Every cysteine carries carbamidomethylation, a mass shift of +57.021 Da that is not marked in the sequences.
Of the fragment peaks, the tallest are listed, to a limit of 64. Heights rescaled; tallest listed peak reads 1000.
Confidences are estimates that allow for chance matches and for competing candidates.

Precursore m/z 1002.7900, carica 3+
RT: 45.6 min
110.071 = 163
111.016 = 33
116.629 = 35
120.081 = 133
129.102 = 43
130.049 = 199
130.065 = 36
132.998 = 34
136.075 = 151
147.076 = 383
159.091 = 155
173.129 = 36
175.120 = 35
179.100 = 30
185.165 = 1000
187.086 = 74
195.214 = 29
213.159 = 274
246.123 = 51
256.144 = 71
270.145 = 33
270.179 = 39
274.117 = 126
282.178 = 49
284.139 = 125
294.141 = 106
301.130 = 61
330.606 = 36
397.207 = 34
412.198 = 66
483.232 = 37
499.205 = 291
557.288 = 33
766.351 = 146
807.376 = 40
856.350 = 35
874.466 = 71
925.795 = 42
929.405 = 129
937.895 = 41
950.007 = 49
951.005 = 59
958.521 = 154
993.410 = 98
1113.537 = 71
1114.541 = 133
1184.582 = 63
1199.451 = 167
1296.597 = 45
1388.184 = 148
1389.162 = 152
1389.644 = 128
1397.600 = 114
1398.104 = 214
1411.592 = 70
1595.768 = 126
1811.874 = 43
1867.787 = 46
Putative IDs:
1) IVGGWECEQHSQPWQAALYHFSTFQ, probability 90%
Chemical formula: C138H188N36O39S; Theoretical neutral mass: 3005.3555 Da; Error: -2.4 ppm; Intensity explained: 61%; Source protein: Kallikrein-1 (KLK1, P06870); Location: 25-49; Measured neutral mass: 3005.348 Da; Residues whose order the peaks leave open: I1-V2, G4-Q12, P13-Q15, A17-L18, H20-T23
Matched peaks:
mz,ion
147.08,y1 +Q
294.14,y2 +F
766.35,y6
929.41,y7 +Y
1113.54,y9 +AL
1184.58,y10 +A
1595.77,y13 +PWQ
1397.60,y23 2+
213.16,b2 +IV
270.18,b3 +G
1411.59,b12
130.05,y1-NH3
185.17,a2
256.14,int(PW-CO)
284.14,int(PW)
301.13,int(YH)
412.20,int(QPW)
483.23,int(PWQA)
110.07,imm. H
120.08,imm. F
136.08,imm. Y
159.09,imm. W
1398.10,y23 2+ isotope

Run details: Sample: Homo sapiens. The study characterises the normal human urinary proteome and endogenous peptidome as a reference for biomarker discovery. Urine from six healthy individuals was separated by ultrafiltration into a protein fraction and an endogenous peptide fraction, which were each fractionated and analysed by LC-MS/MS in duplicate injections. Sample details: material: urine; clinical group: healthy; extract: protein fraction (ultrafiltration retentate, digested); fraction: fraction 7-9; method: LC-MS/MS, Q Exactive. Fragmentation was done with HCD.